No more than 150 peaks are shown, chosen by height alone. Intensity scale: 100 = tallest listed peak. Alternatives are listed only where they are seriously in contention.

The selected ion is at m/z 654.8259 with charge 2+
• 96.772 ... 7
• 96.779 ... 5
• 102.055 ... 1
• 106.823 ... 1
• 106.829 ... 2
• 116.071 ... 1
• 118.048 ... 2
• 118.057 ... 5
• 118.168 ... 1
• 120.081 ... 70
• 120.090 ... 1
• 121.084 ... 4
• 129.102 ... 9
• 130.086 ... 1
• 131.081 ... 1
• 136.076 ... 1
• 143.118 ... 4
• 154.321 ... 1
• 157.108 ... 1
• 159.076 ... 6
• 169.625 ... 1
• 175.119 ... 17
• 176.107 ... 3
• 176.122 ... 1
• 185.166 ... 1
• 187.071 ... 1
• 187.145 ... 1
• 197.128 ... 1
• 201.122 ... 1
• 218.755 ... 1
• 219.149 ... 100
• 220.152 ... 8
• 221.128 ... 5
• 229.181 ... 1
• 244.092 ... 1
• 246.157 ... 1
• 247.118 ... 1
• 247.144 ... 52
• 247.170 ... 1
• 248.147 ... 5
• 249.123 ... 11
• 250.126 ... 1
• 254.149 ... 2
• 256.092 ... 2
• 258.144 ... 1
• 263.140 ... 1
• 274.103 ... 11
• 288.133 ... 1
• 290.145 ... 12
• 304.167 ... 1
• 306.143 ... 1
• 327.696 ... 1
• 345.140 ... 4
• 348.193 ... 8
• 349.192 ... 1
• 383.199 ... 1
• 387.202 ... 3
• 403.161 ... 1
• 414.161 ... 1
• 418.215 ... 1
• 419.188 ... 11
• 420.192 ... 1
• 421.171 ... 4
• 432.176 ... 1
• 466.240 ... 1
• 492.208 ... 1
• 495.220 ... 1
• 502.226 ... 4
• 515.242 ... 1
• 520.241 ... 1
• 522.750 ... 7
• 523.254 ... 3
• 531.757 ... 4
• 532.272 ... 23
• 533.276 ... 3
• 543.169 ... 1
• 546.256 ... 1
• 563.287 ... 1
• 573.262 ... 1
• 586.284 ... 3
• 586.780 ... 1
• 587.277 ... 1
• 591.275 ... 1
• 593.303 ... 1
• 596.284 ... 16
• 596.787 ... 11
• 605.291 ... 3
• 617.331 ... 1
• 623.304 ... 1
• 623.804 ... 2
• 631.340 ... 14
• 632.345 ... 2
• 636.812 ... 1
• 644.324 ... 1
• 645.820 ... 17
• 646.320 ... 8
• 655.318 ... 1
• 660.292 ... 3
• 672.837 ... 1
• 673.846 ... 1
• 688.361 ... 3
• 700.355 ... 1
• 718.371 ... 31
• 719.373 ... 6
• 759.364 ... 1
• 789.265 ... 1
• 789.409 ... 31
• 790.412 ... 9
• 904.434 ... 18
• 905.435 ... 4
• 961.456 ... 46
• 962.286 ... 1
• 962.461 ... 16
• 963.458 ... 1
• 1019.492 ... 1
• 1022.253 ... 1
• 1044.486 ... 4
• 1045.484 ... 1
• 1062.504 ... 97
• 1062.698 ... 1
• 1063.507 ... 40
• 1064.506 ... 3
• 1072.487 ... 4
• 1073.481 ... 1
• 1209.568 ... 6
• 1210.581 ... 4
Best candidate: VFTGDASILDDR (confidence 0.99)
Modified residues: none | Monoisotopic mass: 1307.6357 Da | Mass error: +1.1 ppm | Share of listed intensity explained: 85% | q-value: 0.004 | Neutral mass: 1307.637 Da | Peptide ends: one end was not made by the enzyme | Order not fixed by the main ion series: I8-D10
Annotated peaks:
- 175.119: y1
- 290.145: y2
- 631.340: y5
- 718.371: y6
- 789.409: y7
- 904.434: y8
- 961.456: y9
- 1062.504: y10
- 531.757: y10(2+)
- 1209.568: y11
- 605.291: y11(2+)
- 247.144: b2
- 348.193: b3
- 520.241: b5
- 591.275: b6
- 1019.492: b10
- 157.108: y1-18
- 700.355: y6-18
- 1044.486: y10-18
- 522.750: y10-18(2+)
- 596.284: y11-18(2+)
- 387.202: b4-18
- 502.226: b5-18
- 573.262: b6-18
- 660.292: b7-18
- 219.149: a2
- 645.820: parent-18(2+)
- 131.081: internal-TG-28
- 159.076: internal-TG
- 187.071: internal-DA
- 201.122: internal-SI
- 221.128: internal-FT-28
- 244.092: internal-GDA
- 249.123: internal-FT
- 256.092: internal-TGD-18
- 274.103: internal-TGD
- 288.133: internal-FTG-18
- 306.143: internal-FTG
- 345.140: internal-TGDA
- 421.171: internal-FTGD
- 120.081: immonium F
- 121.084: immonium F+i
- 176.122: y1+i
- 220.152: a2+i
- 248.147: b2+i
- 250.126: internal-FT+i
- 349.192: b3+i
- 523.254: y10-18(2+)+i
- 596.787: y11-18(2+)+i
- 632.345: y5+i
- 646.320: parent-18(2+)+i
- 719.373: y6+i
- 790.412: y7+i
- 905.435: y8+i
- 962.461: y9+i
- 963.458: y9+2i
- 1045.484: y10-18+i
- 1063.507: y10+i
- 1064.506: y10+2i
- 1210.581: y11+i

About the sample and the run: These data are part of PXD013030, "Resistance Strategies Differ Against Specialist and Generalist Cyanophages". Proteolysis was carried out with trypsin. Which instrument and fragmentation? Q Exactive and HCD.